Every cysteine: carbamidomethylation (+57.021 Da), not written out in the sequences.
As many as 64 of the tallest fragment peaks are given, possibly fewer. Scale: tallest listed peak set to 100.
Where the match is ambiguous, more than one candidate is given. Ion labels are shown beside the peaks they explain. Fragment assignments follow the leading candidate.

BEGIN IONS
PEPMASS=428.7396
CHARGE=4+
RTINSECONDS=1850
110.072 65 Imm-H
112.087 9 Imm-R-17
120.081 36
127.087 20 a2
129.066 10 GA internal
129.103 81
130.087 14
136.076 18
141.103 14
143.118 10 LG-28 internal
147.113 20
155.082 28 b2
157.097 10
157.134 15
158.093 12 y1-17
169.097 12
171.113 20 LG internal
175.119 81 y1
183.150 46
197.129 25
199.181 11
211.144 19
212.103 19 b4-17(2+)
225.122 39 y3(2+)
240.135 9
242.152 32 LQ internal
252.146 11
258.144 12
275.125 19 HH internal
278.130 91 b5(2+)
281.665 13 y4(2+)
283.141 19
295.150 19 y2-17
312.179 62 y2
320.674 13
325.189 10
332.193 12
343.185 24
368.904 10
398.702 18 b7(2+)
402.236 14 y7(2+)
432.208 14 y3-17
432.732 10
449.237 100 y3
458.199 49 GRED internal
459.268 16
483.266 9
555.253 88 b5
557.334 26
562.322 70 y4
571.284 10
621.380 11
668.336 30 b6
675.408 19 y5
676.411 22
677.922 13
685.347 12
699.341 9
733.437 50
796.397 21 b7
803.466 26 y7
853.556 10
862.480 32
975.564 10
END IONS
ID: PGREDLQLGAIIHHR (99%)
Chemical formula: C74H122N26O21
Precursor error: +0.9 ppm

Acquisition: Conditions of this sample: run type: standard. Note that fragmentation was by HCD. Sample: chemically synthesised peptides.